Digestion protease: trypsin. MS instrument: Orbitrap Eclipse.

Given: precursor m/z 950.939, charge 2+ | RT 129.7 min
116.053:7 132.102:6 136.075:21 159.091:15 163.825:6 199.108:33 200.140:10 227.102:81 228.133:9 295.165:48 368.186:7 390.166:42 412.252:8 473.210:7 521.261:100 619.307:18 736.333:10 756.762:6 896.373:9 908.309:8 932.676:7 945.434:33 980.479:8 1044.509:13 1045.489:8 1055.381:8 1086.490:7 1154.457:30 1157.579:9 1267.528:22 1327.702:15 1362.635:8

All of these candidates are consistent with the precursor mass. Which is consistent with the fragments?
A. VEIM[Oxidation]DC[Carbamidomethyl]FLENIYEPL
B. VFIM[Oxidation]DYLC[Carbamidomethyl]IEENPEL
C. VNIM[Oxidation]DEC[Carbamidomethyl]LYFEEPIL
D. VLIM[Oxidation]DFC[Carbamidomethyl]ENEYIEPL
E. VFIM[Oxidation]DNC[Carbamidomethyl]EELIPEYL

Answer: E
Matched b and y fragment ions: 3 for A, 1 for B, 1 for C, 2 for D and 7 for E.

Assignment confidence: secure, 99%
Fragment matches: y1 = 132.102; Y immonium = 136.075; y2 = 295.165; internal-PEY = 390.166; y4 = 521.261; b6 = 736.333; b7 = 896.373; b9 = 1154.457; b10 = 1267.528